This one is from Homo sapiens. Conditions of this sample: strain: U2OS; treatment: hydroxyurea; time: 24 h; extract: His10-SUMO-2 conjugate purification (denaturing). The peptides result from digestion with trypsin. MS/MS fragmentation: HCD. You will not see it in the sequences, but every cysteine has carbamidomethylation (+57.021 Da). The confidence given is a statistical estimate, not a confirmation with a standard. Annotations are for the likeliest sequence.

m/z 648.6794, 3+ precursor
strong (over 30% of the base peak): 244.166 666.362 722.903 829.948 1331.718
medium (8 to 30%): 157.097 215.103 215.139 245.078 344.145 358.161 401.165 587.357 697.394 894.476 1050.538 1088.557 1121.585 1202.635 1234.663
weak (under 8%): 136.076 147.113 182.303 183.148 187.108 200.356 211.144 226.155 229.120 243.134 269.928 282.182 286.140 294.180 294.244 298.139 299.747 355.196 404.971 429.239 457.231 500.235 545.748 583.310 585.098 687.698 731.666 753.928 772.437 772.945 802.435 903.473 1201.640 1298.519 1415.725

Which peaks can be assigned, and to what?
147.11 y1; 244.17 y2; 187.11 y3(2+); 903.47 y7; 1050.54 y8; 1121.59 y9; 1234.66 y10; 1331.72 y11; 666.36 y11(2+); 722.90 y12(2+); 772.44 y13(2+); 829.95 y14(2+); 157.10 b1; 286.14 b2; 401.17 b3; 500.24 b4; 226.16 y2-H2O; 355.20 y3-H2O; 697.39 b12-H2O(2+); 183.15 internal LP-CO; 211.14 internal LP; 215.10 internal DV; 245.08 internal ED; 282.18 internal PLA; 344.15 internal EDV; 457.23 internal EDVL; 772.95 y13(2+)+i

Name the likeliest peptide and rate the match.
[+43.0058]-LEDVLPLAFTRLCEPK
Estimated confidence: secure